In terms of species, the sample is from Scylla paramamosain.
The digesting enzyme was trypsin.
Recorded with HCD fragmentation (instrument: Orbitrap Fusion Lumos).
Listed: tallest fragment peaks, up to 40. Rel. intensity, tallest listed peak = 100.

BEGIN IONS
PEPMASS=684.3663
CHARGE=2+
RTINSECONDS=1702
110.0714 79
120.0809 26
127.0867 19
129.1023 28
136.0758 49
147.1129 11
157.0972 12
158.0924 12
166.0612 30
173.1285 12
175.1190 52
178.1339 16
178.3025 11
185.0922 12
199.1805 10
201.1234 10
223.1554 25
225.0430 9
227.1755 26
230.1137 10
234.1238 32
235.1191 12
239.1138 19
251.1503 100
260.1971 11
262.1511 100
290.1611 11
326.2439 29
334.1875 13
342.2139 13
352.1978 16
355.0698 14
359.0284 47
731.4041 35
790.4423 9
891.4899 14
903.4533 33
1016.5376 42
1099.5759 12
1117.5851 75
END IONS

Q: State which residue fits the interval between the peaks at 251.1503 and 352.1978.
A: It works out to 101.0475, which fits threonine (T) (residue mass 101.0477).

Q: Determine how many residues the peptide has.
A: It has 12 residues.

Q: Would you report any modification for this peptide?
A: None.

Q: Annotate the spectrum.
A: 175.1190 = y1 | 262.1511 = y2 | 731.4041 = y6 | 903.4533 = y8 | 1016.5376 = y9 | 1117.5851 = y10 | 251.1503 = b2 | 352.1978 = b3 | 158.0924 = y1-NH3 | 1099.5759 = y10-H2O | 334.1875 = b3-H2O | 223.1554 = a2 | 199.1805 = internal-LL-CO | 227.1755 = internal-LL | 239.1138 = internal-HT | 110.0714 = immonium H

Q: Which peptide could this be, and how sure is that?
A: LHTLGDQLLDSR - 99%

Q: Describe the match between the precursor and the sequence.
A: Computed m/z 684.3675, giving -1.8 ppm error.

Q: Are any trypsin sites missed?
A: Zero.

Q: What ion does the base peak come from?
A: Identity of m/z 251.1503: b2 - the first 2 residues (LH), charge 1+.

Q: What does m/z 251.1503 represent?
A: m/z 251.1503 represents b2, namely the first 2 residues (LH), charge 1+.